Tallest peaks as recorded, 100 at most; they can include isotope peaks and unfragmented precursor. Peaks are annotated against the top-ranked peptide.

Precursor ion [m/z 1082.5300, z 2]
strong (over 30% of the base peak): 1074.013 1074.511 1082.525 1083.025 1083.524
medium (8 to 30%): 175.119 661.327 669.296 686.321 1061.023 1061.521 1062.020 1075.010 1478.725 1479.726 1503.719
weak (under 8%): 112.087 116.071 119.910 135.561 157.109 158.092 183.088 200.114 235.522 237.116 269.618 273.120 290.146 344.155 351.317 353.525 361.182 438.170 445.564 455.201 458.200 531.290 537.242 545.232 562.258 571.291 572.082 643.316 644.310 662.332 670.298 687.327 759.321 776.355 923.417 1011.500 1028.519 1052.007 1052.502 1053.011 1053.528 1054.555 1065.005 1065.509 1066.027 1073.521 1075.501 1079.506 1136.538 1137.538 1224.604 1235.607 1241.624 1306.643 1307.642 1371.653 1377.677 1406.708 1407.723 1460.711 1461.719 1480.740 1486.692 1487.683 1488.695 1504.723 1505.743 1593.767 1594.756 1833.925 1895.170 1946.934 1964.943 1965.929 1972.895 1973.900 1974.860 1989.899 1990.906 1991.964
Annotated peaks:
ion	m/z
immonium R-NH3	112.087
y1-H2O+	157.109
y1-NH3+	158.092
y1+	175.119
b1+	200.114
y2-NH3+	273.120
y2+	290.146
y3-NH3+	344.155
y3+	361.182
b5-NH3+	455.201
y4-NH3+	458.200
y5-NH3+	545.232
y5+	562.258
b6+	571.291
y6-H2O+	643.316
y6+	661.327
y6+ isotope	662.332
b7-NH3+	669.296
b7-NH3+ isotope	670.298
b7+	686.321
b7+ isotope	687.327
y7-NH3+	759.321
y7+	776.355
y8+	923.417
b11+	1028.519
p-H2O++	1073.521
p-NH3++	1074.013
p-NH3++ isotope	1074.511
p-NH3++ 2nd isotope	1075.010
y10+	1079.506
p++	1082.525
p++ isotope	1083.025
p++ 2nd isotope	1083.524
y11+	1136.538
y11+ isotope	1137.538
b14-NH3+	1224.604
y12+	1235.607
b14+	1241.624
y13+	1306.643
y13+ isotope	1307.642
b15-NH3+	1371.653
y14+	1377.677
y15-H2O+	1460.711
y15-H2O+ isotope	1461.719
y15+	1478.725
y15+ isotope	1479.726
y15+ 2nd isotope	1480.740
b16-NH3+	1486.692
b16-NH3+ isotope	1487.683
b16-NH3+ 2nd isotope	1488.695
b16+	1503.719
b16+ isotope	1504.723
y16+	1593.767
y21-H2O+	1946.934
y21+	1964.943
b21-NH3+	1972.895
b21-NH3+ isotope	1973.900
Possible identities:
#1 (carb)-RGTGGVDTAAVGGVFDVSNADR | 0.99
Mods: carbamylation on the N-terminus
Formula: C88H142N30O34
Monoisotopic mass: 2163.0305 Da
Precursor error: +6.9 ppm
Cleavages seen: 15 of 21

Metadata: Origin (species): Homo sapiens. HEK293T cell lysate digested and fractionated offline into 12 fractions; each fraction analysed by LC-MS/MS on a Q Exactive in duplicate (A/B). Conditions of this sample: strain: HEK293T; material: cells; method: Q Exactive, data-dependent MS/MS. Proteins were subjected to digestion with trypsin. Precursor fragmentation: HCD.